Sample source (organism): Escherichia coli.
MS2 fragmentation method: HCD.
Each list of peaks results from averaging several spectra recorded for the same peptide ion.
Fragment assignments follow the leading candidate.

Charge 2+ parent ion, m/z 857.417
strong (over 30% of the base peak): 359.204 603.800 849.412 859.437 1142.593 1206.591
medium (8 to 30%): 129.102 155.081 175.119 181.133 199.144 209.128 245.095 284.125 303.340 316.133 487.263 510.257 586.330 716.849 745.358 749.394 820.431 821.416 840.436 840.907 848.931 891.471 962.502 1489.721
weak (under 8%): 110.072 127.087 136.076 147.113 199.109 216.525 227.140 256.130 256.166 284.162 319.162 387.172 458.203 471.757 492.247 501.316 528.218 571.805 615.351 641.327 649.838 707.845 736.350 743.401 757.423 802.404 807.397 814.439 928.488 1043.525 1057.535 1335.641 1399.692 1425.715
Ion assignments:
175.119 → y1+ +R
359.204 → y3+ +PS
487.263 → y4+ +Q
586.330 → y5+ +V
749.394 → y6+ +Y
820.431 → y7+ +A
891.471 → y8+ +A
962.502 → y9+ +A
1206.591 → y11+ +PM[Oxidation]
603.800 → y11++
1335.641 → y12+ +E
716.849 → y13++ +P
1489.721 → y14+ +G
745.358 → y14++
1142.593 → y11-CH4SO+
571.805 → y11-CH4SO++
707.845 → y13-H2O++
1425.715 → y14-CH4SO+
736.350 → y14-H2O++
127.087 → internal GP-CO
155.081 → internal GP
245.095 → internal PM[Oxidation]
284.125 → internal GPE
316.133 → internal PM[Oxidation]A
387.172 → internal PM[Oxidation]AA
458.203 → internal PM[Oxidation]AAA
136.076 → immonium Y
Sequence: E[Glu->pyro-Glu]LGPEPM[Oxidation]AAAYVQPSR (very strong, 99%)
PTMs: cyclisation to pyroglutamate on E1 and oxidation on M7; Theoretical neutral mass: 1712.8192 Da; Explained intensity: 60%; Protein's organism: Escherichia coli; Residues the ladder does not order: E1-L2, P6-M7, P14-S15